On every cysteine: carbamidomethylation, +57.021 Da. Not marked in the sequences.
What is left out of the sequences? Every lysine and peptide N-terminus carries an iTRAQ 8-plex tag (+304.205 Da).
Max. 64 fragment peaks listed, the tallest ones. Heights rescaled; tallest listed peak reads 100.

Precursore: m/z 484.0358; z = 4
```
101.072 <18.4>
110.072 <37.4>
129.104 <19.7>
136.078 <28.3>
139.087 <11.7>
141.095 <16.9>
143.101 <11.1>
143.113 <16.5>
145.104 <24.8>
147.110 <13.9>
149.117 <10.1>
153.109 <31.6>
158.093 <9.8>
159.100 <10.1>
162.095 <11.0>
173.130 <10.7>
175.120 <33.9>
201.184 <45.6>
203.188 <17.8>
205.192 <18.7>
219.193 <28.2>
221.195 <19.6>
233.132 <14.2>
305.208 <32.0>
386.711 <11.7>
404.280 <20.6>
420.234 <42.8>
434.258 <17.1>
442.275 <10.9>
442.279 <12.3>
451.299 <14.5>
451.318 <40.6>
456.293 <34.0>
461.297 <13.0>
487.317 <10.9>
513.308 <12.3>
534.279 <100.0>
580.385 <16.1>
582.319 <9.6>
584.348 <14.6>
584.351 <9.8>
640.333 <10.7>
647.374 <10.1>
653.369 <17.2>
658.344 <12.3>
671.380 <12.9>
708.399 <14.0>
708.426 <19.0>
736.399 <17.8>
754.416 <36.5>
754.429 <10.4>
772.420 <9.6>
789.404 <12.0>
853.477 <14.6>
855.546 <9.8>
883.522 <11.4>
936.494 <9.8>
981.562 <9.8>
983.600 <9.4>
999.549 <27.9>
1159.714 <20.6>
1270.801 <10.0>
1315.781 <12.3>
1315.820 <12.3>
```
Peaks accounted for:
451.32: y1
708.43: y4
442.28: b1
513.31: b2
584.35: b3
671.38: b4
772.42: b5
386.71: b5²⁺
999.55: b7
653.37: b4-H2O
754.42: b5-H2O
853.48: b6-H2O
981.56: b7-H2O
110.07: immonium H
Top hit: HAASTVQILGAEK
Confidence in the match: 0.99
Modifications: only the fixed ones | Elemental formula: C71[13C]14H145N23[15N]2O25 | Theoretical neutral mass: 1932.1254 Da | From protein: Nop domain-containing protein (NOP58, A0ABI7ZJD9) | Protein positions: 318-330 | Taxon: Felis catus

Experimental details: The sample is from Felis catus. The protease here was trypsin. Data were collected on TripleTOF 5600.